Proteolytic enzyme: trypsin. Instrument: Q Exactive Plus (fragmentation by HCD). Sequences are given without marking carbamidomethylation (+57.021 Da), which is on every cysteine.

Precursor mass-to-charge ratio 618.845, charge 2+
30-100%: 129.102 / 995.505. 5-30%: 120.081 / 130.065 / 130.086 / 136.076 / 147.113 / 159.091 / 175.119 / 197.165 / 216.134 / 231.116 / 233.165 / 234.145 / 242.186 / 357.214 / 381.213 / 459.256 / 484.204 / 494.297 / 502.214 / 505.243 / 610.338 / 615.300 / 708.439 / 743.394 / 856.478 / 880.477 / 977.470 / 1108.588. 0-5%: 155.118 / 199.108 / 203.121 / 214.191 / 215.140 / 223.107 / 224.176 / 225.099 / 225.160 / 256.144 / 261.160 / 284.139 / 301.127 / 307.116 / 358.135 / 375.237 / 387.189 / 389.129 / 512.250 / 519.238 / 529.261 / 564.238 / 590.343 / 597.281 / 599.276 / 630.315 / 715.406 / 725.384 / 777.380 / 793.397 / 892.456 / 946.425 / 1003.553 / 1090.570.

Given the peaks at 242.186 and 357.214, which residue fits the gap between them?
Gap of 115.028 observed, consistent with residue mass 115.027 for aspartate (D).

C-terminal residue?
Lysine, K.

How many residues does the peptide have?
It has 11 residues.

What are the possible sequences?
1. KIDGDTIIFSK	almost certain, 99%

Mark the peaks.
y1-H2O (129.102), y9 (995.505), y2 (234.145), immonium F (120.081), y3 (381.213), y10 (1108.588), y1 (147.113), b8 (856.478), y4 (494.297), b7 (743.394), y1-NH3 (130.086), y8 (880.477), precursor-NH3(2+) (610.338), y2-H2O (216.134), IF-CO internal (233.165), b2 (242.186), b3 (357.214), b9 (1003.553), IF internal (261.160), DGDT internal (389.129), a2 (214.191), b5 (529.261), b2-H2O (224.176), TI internal (215.140), b6 (630.315), b10 (1090.570), b2-NH3 (225.160), b7-H2O (725.384), GDTI internal (387.189)

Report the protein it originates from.
Neuronal cell adhesion molecule (NRCAM, A0A3Q1M3L7), residues 405 to 415.

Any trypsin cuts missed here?
It contains 1, located after K1.

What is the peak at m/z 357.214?
At m/z 357.214: b3, corresponding to the first 3 residues (KID), charge 1+.